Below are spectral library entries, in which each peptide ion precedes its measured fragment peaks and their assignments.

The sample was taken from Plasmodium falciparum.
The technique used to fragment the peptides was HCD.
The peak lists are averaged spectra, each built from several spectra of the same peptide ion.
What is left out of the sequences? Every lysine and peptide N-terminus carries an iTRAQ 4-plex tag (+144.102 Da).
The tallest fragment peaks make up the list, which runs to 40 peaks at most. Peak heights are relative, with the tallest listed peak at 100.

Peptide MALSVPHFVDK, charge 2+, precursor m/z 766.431
<pre>
110.072=28 (imm(H))
129.103=13
136.076=14
145.109=59 (tag ion)
228.183=17
235.120=32 (internal PH)
258.194=9
276.150=18 (b1)
291.216=100 (y1)
301.201=12
331.175=13
347.189=27 (b2)
382.189=9 (internal PHF)
388.197=11
406.244=23 (y2)
414.285=9
432.278=19 (a3)
460.273=41 (b3)
473.286=18
486.307=7
501.281=31
505.313=24 (y3)
529.295=61 (b4-H2O)
547.305=34 (b4)
572.318=54
596.285=21 (internal PHFVD)
628.364=29 (b5-H2O)
643.432=20
646.375=11 (b5)
652.382=36 (y4)
671.387=30
713.950=29
756.513=15
784.471=10
789.443=15 (y5)
841.494=10
855.583=8
886.494=82 (y6)
926.621=9
1072.595=9 (y8)
</pre>
How sure: confident, 99%

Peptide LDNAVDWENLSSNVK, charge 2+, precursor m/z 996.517
<pre>
129.102=9
136.076=18
143.118=39
145.108=35 (tag ion)
204.135=8
230.198=12 (a1)
244.093=8 (internal EN)
256.203=46
258.194=21 (b1)
278.114=9
284.198=23
291.215=72 (y1)
318.178=10
329.232=8
373.221=32 (b2)
390.284=27 (y2)
413.241=26
459.268=7 (a3)
460.275=7
487.264=48 (b3)
504.327=21 (y3)
530.307=26 (a4)
558.301=100 (b4)
575.299=33
591.360=29 (y4)
657.370=36 (b5)
674.366=13
678.392=37 (y5)
745.406=12
755.374=8 (b6-NH3)
772.398=64 (b6)
791.477=14 (y6)
905.520=21 (y7)
987.459=10
988.469=15
1034.562=15 (y8)
1087.518=10 (b8)
1220.641=19 (y9)
1335.670=18 (y10)
1434.743=7 (y11)
</pre>
How sure: confident, 99%

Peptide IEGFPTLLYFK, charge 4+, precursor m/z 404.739
<pre>
103.055=5
131.050=2
136.076=31 (imm(Y))
145.108=8 (tag ion)
149.060=2
166.087=57
171.113=5
174.136=2
181.098=12
187.145=6
199.108=6
202.131=18
215.140=3
246.194=3
258.194=4 (b1)
259.074=7
279.171=3
287.221=19
291.216=31 (y1)
294.182=7 (internal PTL-H2O)
312.193=4 (internal PTL)
314.233=2
315.216=47
387.237=3 (b2)
400.306=14
428.301=40
428.758=4
438.285=22 (y2)
444.259=16 (b3)
485.323=14
501.353=2
511.338=100
529.349=10
563.333=9 (a4)
591.328=15 (b4)
601.349=7 (y3)
624.423=3
714.432=3 (y4)
771.419=4 (b6-H2O)
789.428=2 (b6)
</pre>
How sure: confident, 99%

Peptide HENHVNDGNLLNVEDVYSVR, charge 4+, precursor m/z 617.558
<pre>
101.072=9
102.055=12 (imm(E))
110.072=20 (imm(H))
129.103=13
136.077=83 (imm(Y))
145.109=26 (tag ion)
166.062=7
175.120=24 (y1)
186.125=11
187.109=10 (internal SV)
187.145=12
201.125=11
227.104=8
228.136=11 (internal NL)
244.095=10 (internal EN)
291.217=68
331.662=9 (b4 2+)
361.222=15 (y3)
390.286=38
405.261=8
438.219=10 (b6 2+)
495.733=14 (b7 2+)
505.315=21
524.246=19 (b8 2+)
524.288=25 (y4)
535.782=8
558.755=8
567.269=14
572.753=11 (b9-NH3 2+)
581.266=100 (b9 2+)
623.357=21 (y5)
623.811=9
637.809=29 (b10 2+)
662.315=9 (b4)
719.449=14
738.385=22 (y6)
754.308=9
867.428=19 (y7)
868.350=17
1089.510=8
</pre>
How sure: confident, 99%

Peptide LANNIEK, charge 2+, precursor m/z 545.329
<pre>
102.055=10 (imm(E))
110.072=25
129.102=16
130.087=9
136.076=12
145.108=73 (tag ion)
147.113=14
175.119=11
185.166=19
228.182=11
229.094=7 (internal NN)
230.198=20 (a1)
258.146=7
258.194=24 (b1)
291.215=100 (y1)
300.131=6 (internal ANN)
329.232=6 (b2)
363.189=7
388.269=9
402.248=20 (y2-H2O)
404.229=9
413.217=7 (internal ANNI)
420.258=45 (y2)
443.275=14 (b3)
454.280=7
533.343=17 (y3)
536.324=6 (p-H2O 2+)
536.818=22 (p-NH3 2+)
557.318=29 (b4)
614.367=15
647.387=16 (y4)
670.404=10 (b5)
761.430=17 (y5)
799.448=6 (b6)
815.441=7 (y6-NH3)
832.467=38 (y6)
877.467=8
928.527=10
944.498=11
945.554=44
</pre>
How sure: confident, 99%

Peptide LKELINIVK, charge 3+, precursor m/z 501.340
<pre>
136.076=5
137.060=5
145.109=24 (tag ion)
228.183=5
246.193=5
251.701=7
265.699=13 (b2 2+)
291.215=75 (y1)
301.199=10
316.223=46
329.720=6
330.220=91 (b3 2+)
331.175=5
348.237=7
372.765=30
386.763=46 (b4 2+)
390.284=100 (y2)
402.247=8 (internal KE)
404.300=9
429.307=19
443.305=18 (b5 2+)
486.329=7
495.665=21 (p-NH3 3+)
503.368=30 (y3)
515.330=8 (internal KEL)
545.322=5
556.868=11 (b7 2+)
560.318=5
572.391=8
588.312=8
600.379=7 (y4-NH3)
617.411=57 (y4)
622.914=7 (y8 2+)
628.378=6
659.434=21 (b3)
679.455=16
730.496=11 (y5)
772.518=22 (b4)
885.602=7 (b5)
999.645=7 (b6)
</pre>
How sure: confident, 99%